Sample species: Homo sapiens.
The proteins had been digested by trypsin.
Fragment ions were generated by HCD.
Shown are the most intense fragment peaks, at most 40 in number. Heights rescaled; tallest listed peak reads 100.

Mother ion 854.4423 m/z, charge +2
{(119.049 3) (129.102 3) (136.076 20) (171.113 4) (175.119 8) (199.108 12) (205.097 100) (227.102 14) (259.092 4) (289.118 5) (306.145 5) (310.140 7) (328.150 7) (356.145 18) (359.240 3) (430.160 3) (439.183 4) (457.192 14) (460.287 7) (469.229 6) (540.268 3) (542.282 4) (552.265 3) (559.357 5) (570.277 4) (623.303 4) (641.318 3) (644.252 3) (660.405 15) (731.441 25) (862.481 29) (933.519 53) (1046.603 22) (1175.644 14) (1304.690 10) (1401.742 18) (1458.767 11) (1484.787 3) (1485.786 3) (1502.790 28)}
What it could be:
1. [Acetyl]-YTPEEIAMATVTALR: very likely
Modifications: acetylation on the N-terminus
Calculated monoisotopic mass: 1706.8549 Da
Precursor mass error: +8.9 ppm
Explained intensity: 71%
Cleavages seen: 13 of 14
Protein: Fructose-bisphosphate aldolase C (ALDOC, P09972)
Precursor neutral mass: 1706.870 Da
Peak identities:
* 175.119 = y1
* 359.240 = y3
* 460.287 = y4
* 559.357 = y5
* 660.405 = y6
* 731.441 = y7
* 862.481 = y8
* 933.519 = y9
* 1046.603 = y10
* 1175.644 = y11
* 1304.690 = y12
* 1401.742 = y13
* 1502.790 = y14
* 1484.787 = y14-18
* 289.118 = b2-18
* 644.252 = b5-18
* 171.113 = internal TP-28
* 199.108 = internal TP
* 227.102 = internal PE
* 259.092 = internal EE
* 310.140 = internal TPE-18
* 328.150 = internal TPE
* 356.145 = internal PEE
* 457.192 = internal TPEE
* 469.229 = internal PEEI
* 540.268 = internal PEEIA
* 136.076 = immonium Y
* 1485.786 = y14-18+i